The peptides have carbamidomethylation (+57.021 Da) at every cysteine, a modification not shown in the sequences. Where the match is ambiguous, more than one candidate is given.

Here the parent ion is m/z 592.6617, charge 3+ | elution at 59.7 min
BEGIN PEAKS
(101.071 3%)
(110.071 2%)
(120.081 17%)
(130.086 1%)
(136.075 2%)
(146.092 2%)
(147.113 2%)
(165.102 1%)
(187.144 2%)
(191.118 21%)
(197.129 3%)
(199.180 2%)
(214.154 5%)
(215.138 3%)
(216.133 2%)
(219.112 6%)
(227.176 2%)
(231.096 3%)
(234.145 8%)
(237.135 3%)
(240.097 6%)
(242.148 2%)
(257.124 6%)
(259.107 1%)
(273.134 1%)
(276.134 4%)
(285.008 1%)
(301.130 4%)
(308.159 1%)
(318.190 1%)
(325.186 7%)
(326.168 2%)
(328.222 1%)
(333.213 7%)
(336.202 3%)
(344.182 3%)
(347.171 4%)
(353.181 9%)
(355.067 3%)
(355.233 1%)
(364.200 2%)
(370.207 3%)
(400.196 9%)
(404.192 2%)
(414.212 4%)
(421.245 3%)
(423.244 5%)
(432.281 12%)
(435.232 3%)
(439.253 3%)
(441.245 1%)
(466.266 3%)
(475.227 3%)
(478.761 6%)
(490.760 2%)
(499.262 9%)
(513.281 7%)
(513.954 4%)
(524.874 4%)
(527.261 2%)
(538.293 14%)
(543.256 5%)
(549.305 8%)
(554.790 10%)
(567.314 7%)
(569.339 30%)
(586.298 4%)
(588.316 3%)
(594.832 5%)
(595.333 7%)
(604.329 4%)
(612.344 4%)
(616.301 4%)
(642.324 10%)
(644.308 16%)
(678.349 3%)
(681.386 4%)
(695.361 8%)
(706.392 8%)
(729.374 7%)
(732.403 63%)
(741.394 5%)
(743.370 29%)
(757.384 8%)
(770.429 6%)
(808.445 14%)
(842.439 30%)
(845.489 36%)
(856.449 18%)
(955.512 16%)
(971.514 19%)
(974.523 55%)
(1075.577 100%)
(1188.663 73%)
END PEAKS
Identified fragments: 147.113 y1; 234.145 y2; 333.213 y3; 432.281 y4; 569.339 y5; 732.403 y6; 845.489 y7; 423.244 y7(2+); 974.523 y8; 1075.577 y9; 538.293 y9(2+); 1188.663 y10; 594.832 y10(2+); 219.112 b2; 347.171 b3; 475.227 b4; 588.316 b5; 130.086 y1-NH3; 216.133 y2-H2O; 478.761 y8-H2O(2+); 770.429 y13-H2O(2+); 191.118 a2; 187.144 LT-CO internal; 197.129 LT-H2O internal; 199.180 IL-CO internal; 214.154 QI-CO internal; 215.138 LT internal; 227.176 IL internal; 231.096 TE internal; 237.135 HV internal; 242.148 QI internal; 257.124 QQ internal; 273.134 YH-CO internal; 276.134 FQ internal; 301.130 YH internal; 326.168 LTE-H2O internal; 328.222 ILT internal; 336.202 HVV internal; 344.182 LTE internal; 355.233 QIL internal; 370.207 QQI internal; 400.196 YHV internal; 404.192 FQQ internal; 414.212 IYH internal; 499.262 YHVV internal; 513.281 IYHV internal; 543.256 EIYH internal; 101.071 Imm-Q; 110.071 Imm-H; 120.081 Imm-F; 136.075 Imm-Y; 595.333 y10(2+) iso1
Putative peptide: AFQQILTEIYHVVSK
Confidence in the match: confident
Competing matches: none found
Modified residues: none | Elemental formula: C83H130N20O23 | Intensity explained: 66% | Bonds covered: 13 of 14 | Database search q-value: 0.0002 | Precursor neutral mass: 1774.963 Da | Residues whose order the peaks leave open: A1-F2

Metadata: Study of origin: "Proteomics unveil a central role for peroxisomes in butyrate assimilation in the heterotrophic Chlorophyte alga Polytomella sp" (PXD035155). Sample organism: Polytomella sp. SAG 198.80. The sample: strain: SAG 198.80; material: cells; medium: HAP medium with acetate (1 gC/L); time: exponential growth phase. Proteolytic enzyme: trypsin. The peptides were measured on Q Exactive HF.